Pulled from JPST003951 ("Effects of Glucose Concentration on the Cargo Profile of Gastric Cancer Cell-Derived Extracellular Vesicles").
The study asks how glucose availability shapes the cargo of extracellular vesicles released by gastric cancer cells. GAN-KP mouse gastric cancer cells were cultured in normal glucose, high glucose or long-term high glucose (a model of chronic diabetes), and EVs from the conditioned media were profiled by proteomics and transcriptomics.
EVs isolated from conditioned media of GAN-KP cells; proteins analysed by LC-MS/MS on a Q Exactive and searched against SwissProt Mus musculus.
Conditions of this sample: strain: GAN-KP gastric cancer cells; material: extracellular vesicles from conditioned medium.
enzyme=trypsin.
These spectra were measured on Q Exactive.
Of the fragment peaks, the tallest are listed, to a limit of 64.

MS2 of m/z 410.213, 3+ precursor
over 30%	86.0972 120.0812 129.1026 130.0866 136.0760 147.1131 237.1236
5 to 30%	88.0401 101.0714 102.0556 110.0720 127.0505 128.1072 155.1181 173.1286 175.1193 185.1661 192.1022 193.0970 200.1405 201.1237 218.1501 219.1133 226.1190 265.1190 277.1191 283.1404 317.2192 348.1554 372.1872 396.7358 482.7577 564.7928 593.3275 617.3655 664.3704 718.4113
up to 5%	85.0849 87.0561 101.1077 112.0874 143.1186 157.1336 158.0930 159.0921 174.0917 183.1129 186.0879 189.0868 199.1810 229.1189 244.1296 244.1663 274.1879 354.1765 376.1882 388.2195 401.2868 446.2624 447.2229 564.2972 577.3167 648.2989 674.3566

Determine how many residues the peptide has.
It contains 11 residues.

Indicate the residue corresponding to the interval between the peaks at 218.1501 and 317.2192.
The distance between the peaks is 99.0691, which fits the residue mass of valine (V), 99.0684.

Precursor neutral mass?
Result 1227.617 Da; calc: (m/z − 1.00728) × 3.

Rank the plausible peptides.
TYGDKAFEVAK (confidence 99%)

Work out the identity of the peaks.
y1 147.1131 | y2 218.1501 | y3 317.2192 | y4 446.2624 | y5 593.3275 | y6 664.3704 | y7 2+ 396.7358 | y9 2+ 482.7577 | y10 2+ 564.2972 | b2 265.1190 | y1-H2O 129.1026 | y1-NH3 130.0866 | y2-H2O 200.1405 | y2-NH3 201.1237 | y7-NH3 2+ 388.2195 | a2 237.1236 | int. AF 219.1133 | int. EV 229.1189 | int. DK 244.1296 | int. FE 277.1191 | int. AFE 348.1554 | int. GDKA 372.1872 | int. FEV 376.1882 | int. AFEV 447.2229 | immonium D 88.0401 | immonium K 101.1077 | immonium E 102.0556 | immonium F 120.0812 | immonium Y 136.0760

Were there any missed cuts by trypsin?
It contains 1, located after K5.